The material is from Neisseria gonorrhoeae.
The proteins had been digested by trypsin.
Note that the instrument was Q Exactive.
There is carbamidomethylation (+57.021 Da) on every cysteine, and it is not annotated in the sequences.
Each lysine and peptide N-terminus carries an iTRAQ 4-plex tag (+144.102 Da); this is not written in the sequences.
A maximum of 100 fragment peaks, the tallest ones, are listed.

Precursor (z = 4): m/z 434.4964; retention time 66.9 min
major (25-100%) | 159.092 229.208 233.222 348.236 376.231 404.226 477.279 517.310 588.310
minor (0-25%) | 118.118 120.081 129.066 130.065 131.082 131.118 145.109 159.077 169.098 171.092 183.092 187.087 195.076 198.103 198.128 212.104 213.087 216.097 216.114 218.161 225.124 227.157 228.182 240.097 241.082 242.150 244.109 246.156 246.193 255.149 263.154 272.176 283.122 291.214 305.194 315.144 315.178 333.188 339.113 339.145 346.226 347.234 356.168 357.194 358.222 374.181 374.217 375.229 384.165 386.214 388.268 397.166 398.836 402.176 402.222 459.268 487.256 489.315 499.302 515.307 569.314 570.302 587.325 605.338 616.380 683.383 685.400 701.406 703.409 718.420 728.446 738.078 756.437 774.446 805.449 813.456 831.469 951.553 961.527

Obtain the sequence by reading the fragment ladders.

Neutral precursor mass: 1733.956 Da, from m/z 434.4964 at charge 4+.

The y ions, taken from the C-terminus, build up from water plus a proton (19.018):
y1 291.214: +272.196 = K(+144.10)
y2 348.236: +57.022 = G
y3 477.279: +129.043 = E
y4 605.338: +128.059 = Q
y5 718.420: +113.082 = L/I
y7 961.527: +243.107 = a mass that would fit G + W
Subtracting the last y ion from MH+: 773.44 = a gap of unknown composition

b series, reading in from the N-terminus, initial value a proton (1.007):
b1 246.156: +245.149 = T with the terminal +144.10
b2 333.188: +87.032 = S
b3 404.226: +71.038 = A
b4 517.310: +113.084 = L/I
b5 616.380: +99.070 = V
b6 703.409: +87.029 = S
b7 774.446: +71.037 = A
b8 831.469: +57.023 = G

From b 831.469, y 718.420 and the neutral mass: 186.08 = W

Assigned peptide TSALVSAGWLQEGK, theoretical mass 1733.956 Da. These steps cannot tell L from I.

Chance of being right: 0.99
Identified fragments:
y1	291.214
y2	348.236
y3	477.279
y4	605.338
y5	718.420
y7	961.527
b1	246.156
b2	333.188
b3	404.226
b4	517.310
b5	616.380
b6	703.409
b7	774.446
b8	831.469
y3-H2O	459.268
y4-H2O	587.325
y4-NH3	588.310
b2-H2O	315.178
b3-H2O	386.214
b4-H2O	499.302
b6-H2O	685.400
b7-H2O	756.437
b8-H2O	813.456
a1	218.161
a2	305.194
a3	376.231
a4	489.315
AG internal	129.066
SA-CO internal	131.082
SA internal	159.077
SAG internal	216.097
GW-CO internal	216.114
LQ internal	242.150
GW internal	244.109
AGW internal	315.144
GWL internal	357.194
SAGW internal	402.176
Imm-W	159.092
cleaved tag	145.109